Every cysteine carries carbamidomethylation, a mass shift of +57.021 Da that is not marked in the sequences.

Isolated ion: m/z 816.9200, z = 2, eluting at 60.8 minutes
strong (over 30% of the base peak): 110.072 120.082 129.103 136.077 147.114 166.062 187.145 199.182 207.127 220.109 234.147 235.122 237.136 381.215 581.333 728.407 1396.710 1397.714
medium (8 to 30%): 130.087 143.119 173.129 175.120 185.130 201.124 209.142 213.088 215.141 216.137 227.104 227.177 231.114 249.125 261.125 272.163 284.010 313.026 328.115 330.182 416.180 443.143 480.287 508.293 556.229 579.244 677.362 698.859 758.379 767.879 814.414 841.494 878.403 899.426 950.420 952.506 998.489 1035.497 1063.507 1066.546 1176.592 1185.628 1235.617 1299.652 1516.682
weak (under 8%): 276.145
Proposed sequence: VHPDDDLLFTVFSK
Assignment confidence: 99%
Close rivals: -
Modified residues: none | Precursor mass error: +3.6 ppm | Explained intensity: 66% | Bonds covered: 9 of 13 | From protein: Plexin-A4 (PLXNA4, Q9HCM2) | Position in protein: 328-341 | Protein's organism: Homo sapiens | Neutral mass: 1631.825 Da | Order taken from the database: V1-H2, D4-L7
Peak identities:
y1: 147.114
y2: 234.147
y3: 381.215
y4: 480.287
y5: 581.333
y6: 728.407
y7: 841.494
y11: 1299.652
y12: 1396.710
y12 2+: 698.859
b2: 237.136
y1-H2O: 129.103
y1-NH3: 130.087
y2-H2O: 216.137
y13-H2O 2+: 758.379
a2: 209.142
int(TV-CO): 173.129
int(LL-CO): 199.182
int(TV): 201.124
int(HP-CO): 207.127
int(PD): 213.088
int(LL): 227.177
int(FT-H2O): 231.114
int(HP): 235.122
int(FT): 249.125
int(PDD): 328.115
int(PDDD): 443.143
int(PDDDL): 556.229
imm. H: 110.072
imm. F: 120.082
y12 13C: 1397.714

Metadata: The analysed material came from Homo sapiens. Fragmentation by HCD.